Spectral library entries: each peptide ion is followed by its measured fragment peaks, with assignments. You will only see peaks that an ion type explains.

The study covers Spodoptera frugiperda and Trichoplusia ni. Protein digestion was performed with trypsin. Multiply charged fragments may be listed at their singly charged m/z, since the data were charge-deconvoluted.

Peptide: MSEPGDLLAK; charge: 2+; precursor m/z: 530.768
129.102 20 y1-H2O
130.086 15 y1-NH3
147.112 48 y1
191.085 127 a2
199.072 37 int. SE-H2O
201.070 164 b2-H2O
201.124 104 y2-NH3
217.081 39 int. SE
218.149 55 y2
219.080 100 b2
229.120 18 int. DL
270.110 69 int. PGD
330.112 185 b3-H2O
331.232 60 y3
348.123 36 b3
383.192 76 int. PGDL
444.318 61 y4
496.277 61 int. PGDLL
567.314 62 int. PGDLLA
616.364 85 y6
713.421 999 y7
824.452 71 y8-H2O
842.463 88 y8
911.481 12 y9-H2O
929.495 328 y9
Estimated probability: 99%

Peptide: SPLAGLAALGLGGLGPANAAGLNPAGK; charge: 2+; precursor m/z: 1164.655
157.097 24 a2
183.149 32 int. PL-CO
185.091 32 b2
204.134 84 y2
211.144 67 int. PL
275.171 29 y3
280.167 68 b3-H2O
282.181 81 int. PLA
283.140 26 int. PAN
298.175 191 b3
313.188 42 int. AGLA
339.203 92 int. PLAG
341.219 27 a4
351.205 25 b4-H2O
354.215 30 y4-H2O
369.214 100 b4
372.224 609 y4
408.225 78 b5-H2O
426.231 236 b5
486.267 302 y5
511.324 336 a6
521.313 111 b6-H2O
523.325 168 int. PLAGLA
539.322 324 b6
582.364 118 a7
592.346 154 b7-H2O
599.344 70 y6
610.356 361 b7
653.396 43 a8
656.374 358 y7
663.385 181 b8-H2O
681.394 487 b8
710.393 28 y8-NH3
727.409 292 y8
776.476 42 b9-H2O
794.480 224 b9
798.452 204 y9
833.492 37 b10-H2O
851.501 215 b10
912.491 193 y10
964.587 121 b11
1063.556 32 y12-NH3
1078.630 40 b13
1080.581 409 y12
1120.591 44 y13-NH3
1137.604 809 y13
1191.702 73 b14
1250.695 90 y14
1307.714 284 y15
1347.701 71 y16-NH3
1364.732 999 y16
1477.812 122 y17
1517.825 37 y18-NH3
1534.836 956 y18
1647.920 442 y19
1718.947 306 y20
1790.011 91 y21
1960.076 25 y23
Estimated probability: 99%